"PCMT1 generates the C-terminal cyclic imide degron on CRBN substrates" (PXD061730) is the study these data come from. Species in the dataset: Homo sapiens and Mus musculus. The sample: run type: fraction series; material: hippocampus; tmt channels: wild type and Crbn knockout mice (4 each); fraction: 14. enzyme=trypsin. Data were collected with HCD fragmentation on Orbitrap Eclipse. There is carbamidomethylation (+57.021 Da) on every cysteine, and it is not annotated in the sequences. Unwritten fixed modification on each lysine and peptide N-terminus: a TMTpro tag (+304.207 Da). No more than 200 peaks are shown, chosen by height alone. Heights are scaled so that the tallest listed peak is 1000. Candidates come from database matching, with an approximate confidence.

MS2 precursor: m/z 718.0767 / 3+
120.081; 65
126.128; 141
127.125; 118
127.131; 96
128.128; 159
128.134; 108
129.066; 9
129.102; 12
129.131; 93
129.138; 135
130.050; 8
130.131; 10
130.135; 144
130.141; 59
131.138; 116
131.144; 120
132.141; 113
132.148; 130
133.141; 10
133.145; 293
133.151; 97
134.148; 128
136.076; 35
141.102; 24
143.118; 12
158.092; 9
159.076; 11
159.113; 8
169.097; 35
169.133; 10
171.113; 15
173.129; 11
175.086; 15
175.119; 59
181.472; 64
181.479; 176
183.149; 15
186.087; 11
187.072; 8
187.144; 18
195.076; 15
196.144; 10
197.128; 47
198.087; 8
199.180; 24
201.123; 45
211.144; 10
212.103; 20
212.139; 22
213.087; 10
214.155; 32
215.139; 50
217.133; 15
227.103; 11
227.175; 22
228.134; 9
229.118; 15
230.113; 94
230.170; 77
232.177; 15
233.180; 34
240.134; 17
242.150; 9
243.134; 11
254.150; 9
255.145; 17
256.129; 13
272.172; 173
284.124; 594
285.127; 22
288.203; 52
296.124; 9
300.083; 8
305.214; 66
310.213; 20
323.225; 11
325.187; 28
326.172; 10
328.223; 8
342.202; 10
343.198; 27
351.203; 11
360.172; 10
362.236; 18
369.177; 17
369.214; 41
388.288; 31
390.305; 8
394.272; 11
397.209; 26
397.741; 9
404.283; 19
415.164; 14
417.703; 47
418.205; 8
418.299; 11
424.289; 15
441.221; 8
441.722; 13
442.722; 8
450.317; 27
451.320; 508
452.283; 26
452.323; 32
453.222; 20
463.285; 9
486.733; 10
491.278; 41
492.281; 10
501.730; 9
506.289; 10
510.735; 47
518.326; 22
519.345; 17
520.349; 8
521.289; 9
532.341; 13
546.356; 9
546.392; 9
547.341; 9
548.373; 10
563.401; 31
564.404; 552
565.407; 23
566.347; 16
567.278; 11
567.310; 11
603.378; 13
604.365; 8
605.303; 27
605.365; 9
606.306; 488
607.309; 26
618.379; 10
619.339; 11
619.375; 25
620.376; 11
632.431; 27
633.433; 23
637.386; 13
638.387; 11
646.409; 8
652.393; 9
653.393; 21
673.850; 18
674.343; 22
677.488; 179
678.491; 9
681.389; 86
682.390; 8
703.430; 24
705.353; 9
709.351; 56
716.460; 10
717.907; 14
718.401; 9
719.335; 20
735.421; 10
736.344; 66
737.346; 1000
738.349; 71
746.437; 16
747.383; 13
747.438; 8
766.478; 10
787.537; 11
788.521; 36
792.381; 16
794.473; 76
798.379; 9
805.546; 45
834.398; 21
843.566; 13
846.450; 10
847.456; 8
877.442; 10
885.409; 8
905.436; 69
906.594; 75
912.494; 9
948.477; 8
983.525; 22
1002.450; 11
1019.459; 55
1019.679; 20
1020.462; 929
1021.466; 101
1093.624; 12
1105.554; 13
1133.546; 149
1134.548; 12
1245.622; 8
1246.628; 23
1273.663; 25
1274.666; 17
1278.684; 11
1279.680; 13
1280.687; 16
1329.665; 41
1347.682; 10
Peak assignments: 126.128 (tag reporter) | 127.125 (tag reporter) | 127.131 (tag reporter) | 128.128 (tag reporter) | 128.134 (tag reporter) | 129.131 (tag reporter) | 129.138 (tag reporter) | 130.131 (tag reporter) | 130.135 (tag reporter) | 130.141 (tag reporter) | 131.138 (tag reporter) | 131.144 (tag reporter) | 132.141 (tag reporter) | 132.148 (tag reporter) | 133.141 (tag reporter) | 133.145 (tag reporter) | 133.151 (tag reporter) | 134.148 (tag reporter) | 141.102 (internal PA-CO) | 159.076 (internal AD-CO) | 169.097 (internal PA) | 187.072 (internal AD) | 187.144 (internal LT-CO) | 197.128 (internal LT-H2O) | 199.180 (internal IL-CO) | 201.123 (internal DI-CO) | 212.103 (internal TQ-H2O) | 214.155 (internal QI-CO) | 215.139 (internal LT) | 227.175 (internal IL) | 229.118 (internal DI) | 230.113 (internal TQ) | 242.150 (internal QI) | 284.124 (internal PAD) | 285.127 (internal PAD isotope) | 305.214 (tag ion) | 310.213 (internal ILT-H2O) | 325.187 (internal LTQ-H2O) | 328.223 (internal ILT) | 342.202 (internal DIL) | 343.198 (internal LTQ) | 362.236 (b1+) | 397.209 (internal PADI) | 415.164 (internal DMPA) | 451.320 (y1+) | 452.323 (y1+ isotope) | 463.285 (a2+) | 491.278 (b2+) | 492.281 (b2+ isotope) | 546.392 (y2-H2O+) | 564.404 (y2+) | 565.407 (y2+ isotope) | 606.306 (b3+) | 607.309 (b3+ isotope) | 677.488 (y3+) | 678.491 (y3+ isotope) | 709.351 (a4+) | 737.346 (b4+) | 738.349 (b4+ isotope) | 787.537 (y4-H2O+) | 788.521 (y4-NH3+) | 805.546 (y4+) | 834.398 (b5+) | 877.442 (a6+) | 905.436 (b6+) | 906.594 (y5+) | 1002.450 (b7-H2O+) | 1019.679 (y6+) | 1020.462 (b7+) | 1021.466 (b7+ isotope) | 1105.554 (a8+) | 1133.546 (b8+) | 1134.548 (b8+ isotope) | 1246.628 (b9+) | 1329.665 (b10-H2O+) | 1347.682 (b10+)
Top hit: GEDMPADILTQILK
Confidence: 99%
Next best: -
Monoisotopic mass: 2151.2106 Da
Precursor error: -1.1 ppm
Matched intensity: 75%
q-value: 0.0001
Source protein: Cholesterol 24-hydroxylase (Cyp46a1, Q9WVK8)
Protein positions: 268-281
Species: Mus musculus
Precursor neutral mass: 2151.208 Da
Order not fixed by the main ion series: none